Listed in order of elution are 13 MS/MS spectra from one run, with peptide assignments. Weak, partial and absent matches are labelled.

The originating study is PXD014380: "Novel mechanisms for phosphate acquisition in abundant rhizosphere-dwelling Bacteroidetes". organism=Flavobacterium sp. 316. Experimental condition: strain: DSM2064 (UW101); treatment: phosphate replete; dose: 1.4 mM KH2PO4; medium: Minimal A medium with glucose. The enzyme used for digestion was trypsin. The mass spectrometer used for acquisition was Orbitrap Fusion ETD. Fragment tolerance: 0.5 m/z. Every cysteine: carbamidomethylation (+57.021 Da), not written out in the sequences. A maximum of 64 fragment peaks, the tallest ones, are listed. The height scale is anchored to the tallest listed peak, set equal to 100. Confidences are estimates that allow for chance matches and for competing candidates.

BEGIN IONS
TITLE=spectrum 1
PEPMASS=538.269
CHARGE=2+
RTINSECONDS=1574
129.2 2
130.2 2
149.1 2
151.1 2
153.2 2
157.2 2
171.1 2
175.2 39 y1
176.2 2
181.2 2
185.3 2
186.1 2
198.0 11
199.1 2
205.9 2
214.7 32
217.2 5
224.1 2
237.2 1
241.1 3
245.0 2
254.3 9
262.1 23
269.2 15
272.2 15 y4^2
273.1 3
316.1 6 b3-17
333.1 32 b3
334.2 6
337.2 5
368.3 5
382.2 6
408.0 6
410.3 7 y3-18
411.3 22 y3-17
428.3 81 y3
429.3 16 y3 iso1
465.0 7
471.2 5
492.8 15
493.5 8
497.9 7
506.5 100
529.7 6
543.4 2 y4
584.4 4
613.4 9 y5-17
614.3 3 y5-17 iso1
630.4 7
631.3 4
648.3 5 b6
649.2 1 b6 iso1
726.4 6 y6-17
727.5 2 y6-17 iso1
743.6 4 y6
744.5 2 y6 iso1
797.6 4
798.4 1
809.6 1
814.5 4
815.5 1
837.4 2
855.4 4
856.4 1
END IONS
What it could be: {"MNSLSDPRR": 0.70}

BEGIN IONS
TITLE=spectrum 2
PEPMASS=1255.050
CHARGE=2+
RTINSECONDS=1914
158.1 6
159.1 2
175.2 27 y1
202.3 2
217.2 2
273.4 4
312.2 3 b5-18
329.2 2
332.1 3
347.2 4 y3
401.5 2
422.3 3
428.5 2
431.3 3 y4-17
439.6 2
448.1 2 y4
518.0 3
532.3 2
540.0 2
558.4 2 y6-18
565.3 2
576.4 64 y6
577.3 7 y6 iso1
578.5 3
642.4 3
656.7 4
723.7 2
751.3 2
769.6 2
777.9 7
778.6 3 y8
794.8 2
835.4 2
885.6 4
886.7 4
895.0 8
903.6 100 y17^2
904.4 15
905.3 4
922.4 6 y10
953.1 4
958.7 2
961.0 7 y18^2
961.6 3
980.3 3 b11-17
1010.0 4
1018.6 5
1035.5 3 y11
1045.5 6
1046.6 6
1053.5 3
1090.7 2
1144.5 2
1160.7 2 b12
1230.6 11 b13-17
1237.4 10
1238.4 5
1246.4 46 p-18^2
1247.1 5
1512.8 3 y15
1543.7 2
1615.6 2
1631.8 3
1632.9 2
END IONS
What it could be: {"AGGSGGSDDHRYSNLIGSSDGATGDR": 0.99}
PTMs: none
Molecular formula: C98H153N35O43

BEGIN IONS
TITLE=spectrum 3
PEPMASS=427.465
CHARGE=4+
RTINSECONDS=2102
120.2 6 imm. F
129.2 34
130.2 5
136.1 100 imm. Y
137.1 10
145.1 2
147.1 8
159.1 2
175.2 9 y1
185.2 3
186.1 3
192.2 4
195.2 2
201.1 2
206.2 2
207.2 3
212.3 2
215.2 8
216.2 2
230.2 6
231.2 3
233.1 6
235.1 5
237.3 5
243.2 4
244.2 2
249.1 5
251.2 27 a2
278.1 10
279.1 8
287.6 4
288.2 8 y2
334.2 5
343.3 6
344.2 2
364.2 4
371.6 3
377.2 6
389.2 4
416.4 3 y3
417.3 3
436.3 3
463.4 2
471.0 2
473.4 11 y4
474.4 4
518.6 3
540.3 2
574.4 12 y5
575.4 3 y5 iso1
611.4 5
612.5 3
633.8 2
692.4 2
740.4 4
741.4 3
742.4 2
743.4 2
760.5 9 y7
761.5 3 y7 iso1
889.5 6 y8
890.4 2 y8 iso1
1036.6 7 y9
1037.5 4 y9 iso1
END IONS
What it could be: {"YDYTKFEGETGKIR": 0.99}
PTMs: none
Molecular formula: C77H115N19O25

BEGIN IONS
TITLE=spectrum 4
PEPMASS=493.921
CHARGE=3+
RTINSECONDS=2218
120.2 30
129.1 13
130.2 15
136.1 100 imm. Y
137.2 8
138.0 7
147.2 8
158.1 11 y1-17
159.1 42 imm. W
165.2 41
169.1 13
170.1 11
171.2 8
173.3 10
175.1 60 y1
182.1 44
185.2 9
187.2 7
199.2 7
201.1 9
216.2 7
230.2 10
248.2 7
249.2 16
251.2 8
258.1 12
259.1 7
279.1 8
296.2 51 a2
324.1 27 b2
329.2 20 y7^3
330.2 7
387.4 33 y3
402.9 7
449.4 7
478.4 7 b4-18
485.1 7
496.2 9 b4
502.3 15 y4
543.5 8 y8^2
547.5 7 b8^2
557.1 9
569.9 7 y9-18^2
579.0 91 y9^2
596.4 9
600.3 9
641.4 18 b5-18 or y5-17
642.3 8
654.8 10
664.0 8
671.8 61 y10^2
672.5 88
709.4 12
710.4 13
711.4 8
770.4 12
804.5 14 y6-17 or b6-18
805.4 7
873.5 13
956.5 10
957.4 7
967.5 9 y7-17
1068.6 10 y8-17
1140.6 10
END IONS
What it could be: {"HWATYYRDVLR": 0.99}
PTMs: none
Molecular formula: C69H98N20O17

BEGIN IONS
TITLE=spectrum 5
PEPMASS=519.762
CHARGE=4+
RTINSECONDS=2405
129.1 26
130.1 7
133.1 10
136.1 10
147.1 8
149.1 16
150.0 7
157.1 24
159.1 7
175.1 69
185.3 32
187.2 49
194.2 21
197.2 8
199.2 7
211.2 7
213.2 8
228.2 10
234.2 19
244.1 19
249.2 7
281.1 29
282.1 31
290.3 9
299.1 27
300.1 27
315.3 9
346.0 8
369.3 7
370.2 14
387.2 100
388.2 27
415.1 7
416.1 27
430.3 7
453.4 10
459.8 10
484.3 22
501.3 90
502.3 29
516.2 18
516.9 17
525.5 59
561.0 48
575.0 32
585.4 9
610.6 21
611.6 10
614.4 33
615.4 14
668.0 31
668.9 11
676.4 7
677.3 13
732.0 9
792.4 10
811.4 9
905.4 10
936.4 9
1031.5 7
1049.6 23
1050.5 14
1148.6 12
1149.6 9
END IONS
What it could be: no reliable match

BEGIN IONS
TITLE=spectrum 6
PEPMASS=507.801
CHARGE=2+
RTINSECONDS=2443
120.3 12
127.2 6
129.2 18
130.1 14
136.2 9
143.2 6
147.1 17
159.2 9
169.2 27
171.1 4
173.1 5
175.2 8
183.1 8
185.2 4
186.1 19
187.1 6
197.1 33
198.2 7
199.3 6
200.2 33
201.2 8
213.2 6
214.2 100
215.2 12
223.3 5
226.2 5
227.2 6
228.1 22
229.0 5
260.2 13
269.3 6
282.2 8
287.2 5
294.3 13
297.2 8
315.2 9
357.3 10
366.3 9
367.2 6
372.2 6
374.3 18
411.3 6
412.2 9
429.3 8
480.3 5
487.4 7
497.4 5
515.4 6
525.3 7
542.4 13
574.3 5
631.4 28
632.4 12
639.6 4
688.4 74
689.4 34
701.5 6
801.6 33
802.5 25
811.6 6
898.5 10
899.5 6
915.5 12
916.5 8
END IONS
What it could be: unknown

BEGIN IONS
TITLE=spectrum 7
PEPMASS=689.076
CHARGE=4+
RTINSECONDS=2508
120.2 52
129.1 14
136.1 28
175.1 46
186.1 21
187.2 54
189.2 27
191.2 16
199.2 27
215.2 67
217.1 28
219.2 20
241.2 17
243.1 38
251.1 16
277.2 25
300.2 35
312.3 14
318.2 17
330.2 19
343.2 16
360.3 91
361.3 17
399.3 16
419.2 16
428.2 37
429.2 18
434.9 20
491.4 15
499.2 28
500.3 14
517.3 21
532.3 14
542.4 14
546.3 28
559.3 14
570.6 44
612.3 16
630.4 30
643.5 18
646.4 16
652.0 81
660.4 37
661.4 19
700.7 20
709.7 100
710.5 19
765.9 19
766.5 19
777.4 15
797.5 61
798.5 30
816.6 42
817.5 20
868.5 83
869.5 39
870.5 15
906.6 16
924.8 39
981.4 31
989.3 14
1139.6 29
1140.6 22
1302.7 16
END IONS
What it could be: not identified

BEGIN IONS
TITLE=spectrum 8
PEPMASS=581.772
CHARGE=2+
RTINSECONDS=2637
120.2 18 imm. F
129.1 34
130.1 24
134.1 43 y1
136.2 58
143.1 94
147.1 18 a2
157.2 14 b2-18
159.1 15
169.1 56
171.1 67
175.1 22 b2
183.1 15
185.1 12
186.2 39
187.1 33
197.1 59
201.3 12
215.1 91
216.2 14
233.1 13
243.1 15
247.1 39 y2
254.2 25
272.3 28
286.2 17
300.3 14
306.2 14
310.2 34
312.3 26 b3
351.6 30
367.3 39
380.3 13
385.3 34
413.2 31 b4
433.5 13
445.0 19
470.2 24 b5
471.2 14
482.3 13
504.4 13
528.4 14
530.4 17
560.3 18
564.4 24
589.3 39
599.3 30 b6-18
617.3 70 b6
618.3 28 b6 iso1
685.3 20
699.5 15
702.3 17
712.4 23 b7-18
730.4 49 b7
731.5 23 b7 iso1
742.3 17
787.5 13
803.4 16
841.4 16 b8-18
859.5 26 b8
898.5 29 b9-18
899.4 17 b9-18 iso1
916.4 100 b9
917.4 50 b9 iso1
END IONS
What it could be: {"SSHTGFLEGLD": 0.99}
PTMs: none
Molecular formula: C50H75N13O19

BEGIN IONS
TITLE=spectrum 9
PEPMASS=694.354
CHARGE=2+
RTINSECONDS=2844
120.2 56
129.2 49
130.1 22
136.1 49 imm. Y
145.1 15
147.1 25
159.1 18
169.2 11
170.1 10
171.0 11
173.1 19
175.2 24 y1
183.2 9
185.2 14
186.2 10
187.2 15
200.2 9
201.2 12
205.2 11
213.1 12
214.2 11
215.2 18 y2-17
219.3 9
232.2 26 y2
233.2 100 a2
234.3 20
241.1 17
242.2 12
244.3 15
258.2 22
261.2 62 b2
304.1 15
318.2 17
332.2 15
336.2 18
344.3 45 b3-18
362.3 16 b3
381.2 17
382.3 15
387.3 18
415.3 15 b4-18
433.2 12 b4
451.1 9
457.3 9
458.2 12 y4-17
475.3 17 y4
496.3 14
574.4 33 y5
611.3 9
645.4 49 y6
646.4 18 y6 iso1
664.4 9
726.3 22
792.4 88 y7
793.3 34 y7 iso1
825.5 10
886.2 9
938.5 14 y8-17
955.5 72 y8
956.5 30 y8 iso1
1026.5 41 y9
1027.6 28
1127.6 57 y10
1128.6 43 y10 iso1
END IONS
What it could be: {"FLTAYFAVNEGR": 0.99}
PTMs: none
Molecular formula: C65H94N16O18

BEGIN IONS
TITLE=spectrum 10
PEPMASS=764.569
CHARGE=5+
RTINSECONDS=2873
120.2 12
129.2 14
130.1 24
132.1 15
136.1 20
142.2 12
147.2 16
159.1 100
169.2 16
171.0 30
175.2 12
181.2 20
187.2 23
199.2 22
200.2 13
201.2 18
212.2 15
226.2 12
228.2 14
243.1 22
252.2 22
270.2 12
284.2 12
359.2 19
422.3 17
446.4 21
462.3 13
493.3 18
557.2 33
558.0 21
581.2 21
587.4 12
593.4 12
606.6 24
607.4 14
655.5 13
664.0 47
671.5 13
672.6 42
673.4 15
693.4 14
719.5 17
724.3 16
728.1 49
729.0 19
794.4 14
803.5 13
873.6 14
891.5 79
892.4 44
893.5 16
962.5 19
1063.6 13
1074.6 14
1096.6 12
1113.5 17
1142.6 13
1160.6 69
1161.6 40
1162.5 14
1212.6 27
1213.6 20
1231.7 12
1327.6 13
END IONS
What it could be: no peptide assigned

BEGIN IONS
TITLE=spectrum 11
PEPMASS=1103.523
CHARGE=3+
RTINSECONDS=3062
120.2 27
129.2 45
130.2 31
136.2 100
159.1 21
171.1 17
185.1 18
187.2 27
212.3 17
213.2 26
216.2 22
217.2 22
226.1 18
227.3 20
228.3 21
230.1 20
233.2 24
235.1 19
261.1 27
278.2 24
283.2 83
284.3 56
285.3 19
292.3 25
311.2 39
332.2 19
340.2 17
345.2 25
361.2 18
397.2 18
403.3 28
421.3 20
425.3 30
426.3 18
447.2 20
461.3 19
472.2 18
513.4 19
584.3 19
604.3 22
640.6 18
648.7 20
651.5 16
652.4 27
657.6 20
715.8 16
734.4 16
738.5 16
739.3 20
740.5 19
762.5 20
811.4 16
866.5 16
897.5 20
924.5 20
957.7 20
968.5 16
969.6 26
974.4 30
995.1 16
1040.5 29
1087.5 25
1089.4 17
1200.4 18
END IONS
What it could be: unknown

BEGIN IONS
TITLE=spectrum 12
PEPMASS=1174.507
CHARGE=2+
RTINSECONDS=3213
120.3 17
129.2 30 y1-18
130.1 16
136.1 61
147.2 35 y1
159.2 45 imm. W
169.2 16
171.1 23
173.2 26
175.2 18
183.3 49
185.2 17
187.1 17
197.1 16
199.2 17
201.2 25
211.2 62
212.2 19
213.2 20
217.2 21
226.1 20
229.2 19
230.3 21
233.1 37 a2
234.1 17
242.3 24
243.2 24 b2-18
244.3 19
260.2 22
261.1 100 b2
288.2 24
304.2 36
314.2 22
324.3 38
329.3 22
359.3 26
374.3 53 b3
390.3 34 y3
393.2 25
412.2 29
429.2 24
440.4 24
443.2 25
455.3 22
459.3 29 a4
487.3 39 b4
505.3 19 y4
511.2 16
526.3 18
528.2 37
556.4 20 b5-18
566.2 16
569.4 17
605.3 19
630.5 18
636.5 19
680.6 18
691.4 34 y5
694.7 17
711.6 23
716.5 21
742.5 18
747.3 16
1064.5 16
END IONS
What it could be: {"YPIISIEDGM(+15.99)YEDDWDGWK": 0.90}
PTMs: oxidation on M10
Molecular formula: C107H146N22O36S

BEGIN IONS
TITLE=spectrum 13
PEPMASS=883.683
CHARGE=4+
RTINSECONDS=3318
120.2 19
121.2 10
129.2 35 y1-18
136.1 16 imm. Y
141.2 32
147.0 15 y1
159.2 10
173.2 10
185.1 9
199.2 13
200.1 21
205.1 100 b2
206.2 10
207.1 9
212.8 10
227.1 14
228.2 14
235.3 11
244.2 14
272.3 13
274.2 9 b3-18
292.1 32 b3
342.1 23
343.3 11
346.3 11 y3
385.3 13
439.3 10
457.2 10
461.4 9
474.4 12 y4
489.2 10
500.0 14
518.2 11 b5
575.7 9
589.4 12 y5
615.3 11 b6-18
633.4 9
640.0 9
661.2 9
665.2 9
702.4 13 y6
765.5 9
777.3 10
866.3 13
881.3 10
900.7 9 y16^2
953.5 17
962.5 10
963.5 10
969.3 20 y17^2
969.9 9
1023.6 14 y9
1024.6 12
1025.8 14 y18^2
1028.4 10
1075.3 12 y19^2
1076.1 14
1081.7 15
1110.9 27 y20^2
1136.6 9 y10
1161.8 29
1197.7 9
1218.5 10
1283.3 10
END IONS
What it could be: {"M(+15.99)GSPEDFGNFITAVIHEGSFDKLASYIDQAKK": 0.99}
PTMs: oxidation on M1
Molecular formula: C158H239N39O51S